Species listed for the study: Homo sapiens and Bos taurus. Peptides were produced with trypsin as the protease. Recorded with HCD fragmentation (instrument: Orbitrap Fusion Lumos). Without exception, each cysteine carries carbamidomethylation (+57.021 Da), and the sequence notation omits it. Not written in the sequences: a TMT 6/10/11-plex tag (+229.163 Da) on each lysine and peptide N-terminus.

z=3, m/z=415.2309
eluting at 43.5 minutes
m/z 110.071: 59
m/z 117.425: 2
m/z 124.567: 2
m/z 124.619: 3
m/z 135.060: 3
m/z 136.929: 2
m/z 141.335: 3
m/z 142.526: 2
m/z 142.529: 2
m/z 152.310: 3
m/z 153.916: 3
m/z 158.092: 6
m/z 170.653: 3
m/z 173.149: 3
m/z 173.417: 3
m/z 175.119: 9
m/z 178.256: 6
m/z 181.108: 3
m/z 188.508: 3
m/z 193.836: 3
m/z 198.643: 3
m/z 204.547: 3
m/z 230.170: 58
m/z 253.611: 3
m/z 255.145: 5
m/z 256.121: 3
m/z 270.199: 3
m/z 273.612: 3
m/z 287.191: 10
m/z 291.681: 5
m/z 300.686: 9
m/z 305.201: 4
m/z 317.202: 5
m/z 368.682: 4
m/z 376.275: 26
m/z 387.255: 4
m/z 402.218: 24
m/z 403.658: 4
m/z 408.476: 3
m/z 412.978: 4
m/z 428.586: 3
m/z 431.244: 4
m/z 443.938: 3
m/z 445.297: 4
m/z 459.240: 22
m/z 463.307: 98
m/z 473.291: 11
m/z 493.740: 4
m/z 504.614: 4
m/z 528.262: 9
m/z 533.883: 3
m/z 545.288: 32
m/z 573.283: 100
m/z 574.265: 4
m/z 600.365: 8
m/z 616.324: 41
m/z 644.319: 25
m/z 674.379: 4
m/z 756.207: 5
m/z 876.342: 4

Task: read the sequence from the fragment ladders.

Precursor record: m/z 415.2309 | charge 3+ | neutral mass 1242.671 Da.

y series (read from the C-terminus; start 19.018, water plus a proton):
y1 376.275: +357.257 = K(+229.16)
y2 463.307: +87.032 = S
y3 600.365: +137.058 = H
Last y -> MH+ (whole peptide): 643.31 = an unresolved gap

b-ion ladder, read starting at the N-terminus, from a single proton (1.007):
b1 287.191: +286.184 = G with the terminal +229.16
b2 402.218: +115.027 = D
b3 459.240: +57.022 = G
b4 573.283: +114.043 = N
b5 644.319: +71.036 = A
Taking water and the last b ion from MH+ leaves 581.35 = an unresolved gap

Answer: the peptide is GDGNAHSK, with calculated mass 1242.672 Da.

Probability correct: 99%
Fragment annotation: y1 at 376.275, y2 at 463.307, y3 at 600.365, y3++ at 300.686, b1 at 287.191, b2 at 402.218, b3 at 459.240, b4 at 573.283, b5 at 644.319, y2-H2O at 445.297, y3-H2O++ at 291.681, a3 at 431.244, a4 at 545.288, a5 at 616.324, imm(H) at 110.071, intact tag at 230.170